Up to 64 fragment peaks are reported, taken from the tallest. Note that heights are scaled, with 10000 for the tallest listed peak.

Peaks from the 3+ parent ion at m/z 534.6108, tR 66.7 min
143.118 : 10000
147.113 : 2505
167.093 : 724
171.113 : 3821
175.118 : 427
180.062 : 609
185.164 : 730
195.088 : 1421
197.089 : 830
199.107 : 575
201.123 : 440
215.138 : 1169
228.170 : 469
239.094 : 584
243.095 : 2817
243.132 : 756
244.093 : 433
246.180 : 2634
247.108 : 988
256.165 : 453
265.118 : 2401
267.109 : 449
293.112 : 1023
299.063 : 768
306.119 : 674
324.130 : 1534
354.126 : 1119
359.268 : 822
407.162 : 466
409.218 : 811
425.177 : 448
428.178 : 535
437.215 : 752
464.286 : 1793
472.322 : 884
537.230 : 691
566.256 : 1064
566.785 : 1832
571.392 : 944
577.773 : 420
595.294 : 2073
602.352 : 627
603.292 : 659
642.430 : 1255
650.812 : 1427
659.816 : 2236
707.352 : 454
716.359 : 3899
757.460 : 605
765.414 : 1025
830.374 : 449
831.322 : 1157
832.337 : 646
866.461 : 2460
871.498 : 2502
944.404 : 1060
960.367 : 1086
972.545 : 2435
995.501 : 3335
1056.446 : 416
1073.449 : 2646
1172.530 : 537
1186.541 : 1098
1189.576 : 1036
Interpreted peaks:
mz,ion
147.113,y1 +K
246.180,y2 +V
359.268,y3 +I
602.352,y5 +NE
765.414,y6 +Y
866.461,y7 +T
995.501,y8 +E
566.785,y9^2 +H
1189.576,y10 +G
595.294,y10^2
659.816,y11^2 +E
716.359,y12^2 +I
171.113,b2 +AV
228.170,y2-H2O
650.812,y11-H2O^2
707.352,y12-H2O^2
143.118,a2
167.093,internal-GH-CO
195.088,internal-GH
215.138,internal-IE-CO
243.132,internal-IE
244.093,internal-NE
247.108,internal-TY-H2O
265.118,internal-TY
267.109,internal-HE
306.119,internal-EGH-H2O
324.130,internal-EGH
425.177,internal-GHET
437.215,internal-IEGH
Likeliest peptide: AVIEGHETYNEIVK - confident
Modifications: none
Calculated mass: 1600.8097 Da
Mass error: +0.6 ppm
Share of listed intensity explained: 60%
Precursor neutral mass: 1600.811 Da

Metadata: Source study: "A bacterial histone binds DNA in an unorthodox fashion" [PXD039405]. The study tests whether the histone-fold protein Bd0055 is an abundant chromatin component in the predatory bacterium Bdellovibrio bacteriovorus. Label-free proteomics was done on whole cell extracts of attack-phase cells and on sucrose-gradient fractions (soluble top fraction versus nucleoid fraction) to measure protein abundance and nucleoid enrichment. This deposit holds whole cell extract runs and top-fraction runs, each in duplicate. Sample details: organism: Bdellovibrio bacteriovorus; material: cells; extract: whole cell extract; method: Q Exactive, HCD, 120 min gradient. Cleavage enzyme: trypsin. The method of fragmentation was HCD.